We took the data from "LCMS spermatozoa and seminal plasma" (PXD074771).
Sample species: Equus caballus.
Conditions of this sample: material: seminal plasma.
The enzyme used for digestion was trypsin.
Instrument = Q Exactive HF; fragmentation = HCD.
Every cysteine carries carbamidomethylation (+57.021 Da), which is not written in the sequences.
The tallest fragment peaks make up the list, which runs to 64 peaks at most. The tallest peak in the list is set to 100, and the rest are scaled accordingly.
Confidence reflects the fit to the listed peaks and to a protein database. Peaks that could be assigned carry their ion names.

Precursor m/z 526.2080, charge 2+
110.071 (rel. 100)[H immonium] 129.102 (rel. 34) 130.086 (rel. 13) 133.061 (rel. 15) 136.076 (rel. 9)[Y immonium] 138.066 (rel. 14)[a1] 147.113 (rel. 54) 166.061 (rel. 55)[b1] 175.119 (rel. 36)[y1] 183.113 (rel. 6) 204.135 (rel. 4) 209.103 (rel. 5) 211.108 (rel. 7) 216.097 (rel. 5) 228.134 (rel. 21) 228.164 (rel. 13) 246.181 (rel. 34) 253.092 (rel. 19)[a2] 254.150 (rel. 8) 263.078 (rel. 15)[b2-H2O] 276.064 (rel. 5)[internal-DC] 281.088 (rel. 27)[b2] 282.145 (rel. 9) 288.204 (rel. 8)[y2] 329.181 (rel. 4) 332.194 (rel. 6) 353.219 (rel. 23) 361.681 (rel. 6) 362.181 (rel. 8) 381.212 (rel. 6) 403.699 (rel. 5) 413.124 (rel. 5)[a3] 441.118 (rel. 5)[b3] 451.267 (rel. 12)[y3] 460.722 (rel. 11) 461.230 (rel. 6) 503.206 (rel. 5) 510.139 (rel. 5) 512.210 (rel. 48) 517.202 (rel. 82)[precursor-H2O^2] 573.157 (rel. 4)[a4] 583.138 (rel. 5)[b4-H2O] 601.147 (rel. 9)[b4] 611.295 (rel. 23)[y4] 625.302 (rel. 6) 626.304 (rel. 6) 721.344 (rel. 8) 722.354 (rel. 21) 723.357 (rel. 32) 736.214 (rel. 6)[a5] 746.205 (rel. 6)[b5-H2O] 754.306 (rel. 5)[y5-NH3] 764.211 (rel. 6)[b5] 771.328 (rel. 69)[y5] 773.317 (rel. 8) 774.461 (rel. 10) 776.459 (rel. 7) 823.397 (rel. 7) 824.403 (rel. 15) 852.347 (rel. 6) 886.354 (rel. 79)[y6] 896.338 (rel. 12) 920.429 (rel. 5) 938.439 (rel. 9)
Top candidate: (+27.99)-HDCCYIR, 90%
Theoretical neutral mass: 1050.4011 Da
Error: +0.3 ppm
Intensity explained: 54%
Bonds covered: 6 of 6
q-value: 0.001
Neutral mass: 1050.401 Da